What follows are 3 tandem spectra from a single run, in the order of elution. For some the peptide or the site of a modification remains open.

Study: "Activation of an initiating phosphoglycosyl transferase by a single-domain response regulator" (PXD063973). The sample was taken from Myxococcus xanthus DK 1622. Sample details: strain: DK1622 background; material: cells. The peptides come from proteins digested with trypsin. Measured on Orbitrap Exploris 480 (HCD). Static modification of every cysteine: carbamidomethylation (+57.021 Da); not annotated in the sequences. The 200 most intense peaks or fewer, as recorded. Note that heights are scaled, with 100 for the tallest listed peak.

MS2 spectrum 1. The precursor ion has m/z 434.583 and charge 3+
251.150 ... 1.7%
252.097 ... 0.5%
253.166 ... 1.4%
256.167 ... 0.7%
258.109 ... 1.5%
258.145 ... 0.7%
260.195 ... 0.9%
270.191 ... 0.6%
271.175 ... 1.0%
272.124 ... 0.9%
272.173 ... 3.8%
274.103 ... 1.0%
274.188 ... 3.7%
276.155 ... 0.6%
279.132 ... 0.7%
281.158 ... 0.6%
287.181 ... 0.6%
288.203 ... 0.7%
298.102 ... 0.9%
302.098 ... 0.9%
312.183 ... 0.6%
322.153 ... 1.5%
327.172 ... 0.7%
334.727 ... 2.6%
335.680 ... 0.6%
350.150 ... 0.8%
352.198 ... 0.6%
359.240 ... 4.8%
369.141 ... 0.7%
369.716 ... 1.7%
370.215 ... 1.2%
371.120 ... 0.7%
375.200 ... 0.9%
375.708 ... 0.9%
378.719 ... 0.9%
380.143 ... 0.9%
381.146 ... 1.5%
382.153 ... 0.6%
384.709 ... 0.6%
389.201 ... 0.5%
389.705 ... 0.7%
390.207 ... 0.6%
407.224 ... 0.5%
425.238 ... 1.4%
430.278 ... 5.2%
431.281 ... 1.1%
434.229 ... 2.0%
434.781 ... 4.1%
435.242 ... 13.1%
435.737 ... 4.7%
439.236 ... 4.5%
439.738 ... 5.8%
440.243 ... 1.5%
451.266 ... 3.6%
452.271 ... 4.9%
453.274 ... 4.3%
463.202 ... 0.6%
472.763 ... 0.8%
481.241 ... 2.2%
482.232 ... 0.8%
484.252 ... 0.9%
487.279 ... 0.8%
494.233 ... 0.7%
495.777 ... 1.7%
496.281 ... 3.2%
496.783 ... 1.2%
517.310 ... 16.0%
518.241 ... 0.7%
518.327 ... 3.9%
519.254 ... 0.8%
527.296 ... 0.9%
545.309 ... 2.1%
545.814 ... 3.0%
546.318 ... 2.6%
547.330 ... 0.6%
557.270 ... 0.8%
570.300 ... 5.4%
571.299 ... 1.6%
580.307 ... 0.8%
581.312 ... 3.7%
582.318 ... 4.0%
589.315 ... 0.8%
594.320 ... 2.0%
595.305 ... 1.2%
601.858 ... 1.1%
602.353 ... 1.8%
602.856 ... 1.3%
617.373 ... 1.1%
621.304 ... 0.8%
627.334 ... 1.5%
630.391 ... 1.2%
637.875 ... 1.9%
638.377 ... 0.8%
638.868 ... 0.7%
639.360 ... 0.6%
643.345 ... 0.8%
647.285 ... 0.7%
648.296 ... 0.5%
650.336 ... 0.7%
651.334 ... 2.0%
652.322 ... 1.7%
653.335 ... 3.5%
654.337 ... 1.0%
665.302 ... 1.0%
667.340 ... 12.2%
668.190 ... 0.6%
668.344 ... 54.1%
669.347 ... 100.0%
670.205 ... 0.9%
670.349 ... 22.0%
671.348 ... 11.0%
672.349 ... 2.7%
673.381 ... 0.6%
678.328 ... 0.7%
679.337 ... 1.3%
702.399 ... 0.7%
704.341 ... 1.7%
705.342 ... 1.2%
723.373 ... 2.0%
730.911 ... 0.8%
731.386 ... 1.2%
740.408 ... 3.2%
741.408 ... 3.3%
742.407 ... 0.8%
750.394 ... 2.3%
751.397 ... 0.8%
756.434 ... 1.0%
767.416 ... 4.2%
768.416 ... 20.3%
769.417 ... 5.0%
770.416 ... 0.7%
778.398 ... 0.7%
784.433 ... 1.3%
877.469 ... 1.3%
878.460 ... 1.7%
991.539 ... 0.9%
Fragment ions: none made
Peptide: unknown
Neutral mass: 1300.727 Da
Part of the spectrum fits: IRQGDTLSAIAR, 3+, precursor 434.25. Ions: 270.191 = b2 | 359.240 = y3 | 430.278 = y4 | 517.310 = y5 | 570.300 = b5 | 630.391 = y6 | 671.348 = b6 | 784.433 = b7

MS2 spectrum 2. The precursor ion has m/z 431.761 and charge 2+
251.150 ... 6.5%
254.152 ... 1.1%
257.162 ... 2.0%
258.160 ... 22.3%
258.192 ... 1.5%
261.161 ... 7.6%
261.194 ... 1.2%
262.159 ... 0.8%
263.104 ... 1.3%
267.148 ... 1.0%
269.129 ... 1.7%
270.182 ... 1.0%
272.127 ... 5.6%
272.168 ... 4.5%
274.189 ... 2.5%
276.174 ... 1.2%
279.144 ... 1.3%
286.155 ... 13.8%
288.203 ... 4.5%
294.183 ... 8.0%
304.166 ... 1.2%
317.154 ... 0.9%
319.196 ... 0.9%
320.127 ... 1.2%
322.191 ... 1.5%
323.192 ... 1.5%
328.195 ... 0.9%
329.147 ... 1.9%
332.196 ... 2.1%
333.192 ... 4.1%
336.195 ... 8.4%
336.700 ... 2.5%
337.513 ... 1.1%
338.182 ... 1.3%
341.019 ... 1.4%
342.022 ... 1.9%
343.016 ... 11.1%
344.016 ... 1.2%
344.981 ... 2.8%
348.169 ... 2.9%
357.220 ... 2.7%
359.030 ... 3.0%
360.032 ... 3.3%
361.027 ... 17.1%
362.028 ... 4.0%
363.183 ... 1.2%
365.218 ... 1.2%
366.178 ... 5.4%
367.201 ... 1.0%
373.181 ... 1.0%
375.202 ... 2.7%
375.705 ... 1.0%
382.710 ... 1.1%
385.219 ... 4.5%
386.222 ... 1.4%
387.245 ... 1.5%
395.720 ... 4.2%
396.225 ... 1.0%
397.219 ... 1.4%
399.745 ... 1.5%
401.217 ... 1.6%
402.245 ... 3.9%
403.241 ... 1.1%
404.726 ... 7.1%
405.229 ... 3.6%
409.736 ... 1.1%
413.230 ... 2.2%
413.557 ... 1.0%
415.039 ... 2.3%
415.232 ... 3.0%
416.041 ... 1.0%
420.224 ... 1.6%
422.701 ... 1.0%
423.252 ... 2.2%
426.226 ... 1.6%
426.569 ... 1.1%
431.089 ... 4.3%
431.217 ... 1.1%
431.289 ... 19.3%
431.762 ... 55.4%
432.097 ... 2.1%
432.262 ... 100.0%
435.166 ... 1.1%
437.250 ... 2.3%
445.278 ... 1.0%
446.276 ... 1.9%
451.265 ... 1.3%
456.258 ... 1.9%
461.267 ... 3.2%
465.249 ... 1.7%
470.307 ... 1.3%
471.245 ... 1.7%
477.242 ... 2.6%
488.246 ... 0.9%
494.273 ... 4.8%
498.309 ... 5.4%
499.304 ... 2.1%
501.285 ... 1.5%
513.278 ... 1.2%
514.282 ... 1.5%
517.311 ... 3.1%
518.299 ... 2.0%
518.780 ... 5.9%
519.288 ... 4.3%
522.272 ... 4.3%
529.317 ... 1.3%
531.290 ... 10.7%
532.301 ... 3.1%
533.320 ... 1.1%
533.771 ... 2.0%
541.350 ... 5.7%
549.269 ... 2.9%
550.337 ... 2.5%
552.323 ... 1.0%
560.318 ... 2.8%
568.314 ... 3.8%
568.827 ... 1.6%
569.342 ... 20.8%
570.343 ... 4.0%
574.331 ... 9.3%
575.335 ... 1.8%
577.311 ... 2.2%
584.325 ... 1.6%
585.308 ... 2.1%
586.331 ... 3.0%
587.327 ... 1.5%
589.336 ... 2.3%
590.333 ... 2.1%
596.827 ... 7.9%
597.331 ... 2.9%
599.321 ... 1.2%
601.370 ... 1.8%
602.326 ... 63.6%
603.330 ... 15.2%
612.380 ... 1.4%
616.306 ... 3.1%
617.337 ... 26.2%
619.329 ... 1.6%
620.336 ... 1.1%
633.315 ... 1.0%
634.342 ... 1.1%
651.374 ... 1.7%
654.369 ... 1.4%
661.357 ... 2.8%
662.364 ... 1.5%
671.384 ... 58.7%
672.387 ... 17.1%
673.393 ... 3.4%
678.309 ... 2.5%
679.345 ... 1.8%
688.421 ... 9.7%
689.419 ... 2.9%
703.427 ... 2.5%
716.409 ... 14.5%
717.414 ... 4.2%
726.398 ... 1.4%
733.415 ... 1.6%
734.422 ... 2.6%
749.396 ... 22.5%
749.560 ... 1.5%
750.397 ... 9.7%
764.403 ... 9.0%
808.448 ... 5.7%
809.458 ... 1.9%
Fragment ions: none made
Peptide: not identified
Neutral mass: 861.507 Da
Part of the spectrum fits: TGVDIHPGATIGR, 3+, precursor 431.90. Ions: 446.276 = y4 | 517.311 = y5 | 574.331 = y6 | 671.384 = y7 | 808.448 = y8

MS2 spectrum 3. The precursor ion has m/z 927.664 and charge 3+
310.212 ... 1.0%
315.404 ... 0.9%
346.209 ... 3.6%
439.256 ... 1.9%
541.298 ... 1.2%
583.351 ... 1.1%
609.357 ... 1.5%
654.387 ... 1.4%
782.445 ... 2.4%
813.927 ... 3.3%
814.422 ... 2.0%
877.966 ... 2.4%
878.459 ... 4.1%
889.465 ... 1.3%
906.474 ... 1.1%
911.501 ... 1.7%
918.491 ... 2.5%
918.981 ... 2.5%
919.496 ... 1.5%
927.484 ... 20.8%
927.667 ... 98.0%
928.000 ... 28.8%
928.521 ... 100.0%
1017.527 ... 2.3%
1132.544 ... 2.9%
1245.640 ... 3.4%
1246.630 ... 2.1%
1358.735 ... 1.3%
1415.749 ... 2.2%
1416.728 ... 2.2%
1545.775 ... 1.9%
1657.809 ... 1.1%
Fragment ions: none made
Peptide: no reliable match
Neutral mass: 2779.970 Da